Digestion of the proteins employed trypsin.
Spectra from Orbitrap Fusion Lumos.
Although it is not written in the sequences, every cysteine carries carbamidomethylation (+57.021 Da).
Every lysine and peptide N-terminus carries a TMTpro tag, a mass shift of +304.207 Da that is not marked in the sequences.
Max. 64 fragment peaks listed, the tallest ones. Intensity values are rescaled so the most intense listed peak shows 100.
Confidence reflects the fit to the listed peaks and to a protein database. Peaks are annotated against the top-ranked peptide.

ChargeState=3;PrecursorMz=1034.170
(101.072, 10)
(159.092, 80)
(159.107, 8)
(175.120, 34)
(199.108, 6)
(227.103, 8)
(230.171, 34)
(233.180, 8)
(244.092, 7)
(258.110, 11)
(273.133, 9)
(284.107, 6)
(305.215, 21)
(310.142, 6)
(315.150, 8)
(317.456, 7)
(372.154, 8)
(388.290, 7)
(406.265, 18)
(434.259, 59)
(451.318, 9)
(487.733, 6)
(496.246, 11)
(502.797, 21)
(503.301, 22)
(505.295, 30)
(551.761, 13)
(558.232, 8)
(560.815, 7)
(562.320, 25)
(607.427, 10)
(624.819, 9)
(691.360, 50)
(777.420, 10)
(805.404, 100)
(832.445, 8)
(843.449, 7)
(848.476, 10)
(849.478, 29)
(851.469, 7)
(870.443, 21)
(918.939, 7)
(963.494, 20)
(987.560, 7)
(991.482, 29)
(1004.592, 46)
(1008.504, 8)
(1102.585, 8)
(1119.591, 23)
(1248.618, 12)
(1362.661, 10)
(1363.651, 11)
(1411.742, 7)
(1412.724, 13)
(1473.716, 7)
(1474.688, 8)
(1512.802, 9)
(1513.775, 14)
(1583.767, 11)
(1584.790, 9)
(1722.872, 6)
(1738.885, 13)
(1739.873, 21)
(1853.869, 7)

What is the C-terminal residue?
Arginine (R).

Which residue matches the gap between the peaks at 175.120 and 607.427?
The residue mass of lysine (K) with a TMTpro tag is 432.302, which matches the gap of 432.307.

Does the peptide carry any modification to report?
Negative.

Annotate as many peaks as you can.
175.120 is y1, 607.427 is y2, 1004.592 is y5, 502.797 is y5(2+), 1119.591 is y6, 624.819 is y7(2+), 1411.742 is y8, 1738.885 is y11, 434.259 is b1, 505.295 is b2, 562.320 is b3, 691.360 is b4, 805.404 is b5, 991.482 is b6, 987.560 is y5-NH3, 1102.585 is y6-NH3, 406.265 is a1, 963.494 is a6, 199.108 is int(PE-CO), 227.103 is int(PE), 244.092 is int(EN), 258.110 is int(QE), 372.154 is int(QEN), 558.232 is int(ENWQ), 101.072 is imm. Q, 159.092 is imm. W, 305.215 is tag ion, 503.301 is y5(2+) isotope

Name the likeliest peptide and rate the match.
  EAGENWQENPETYEDSFYKR (almost certain, 99%)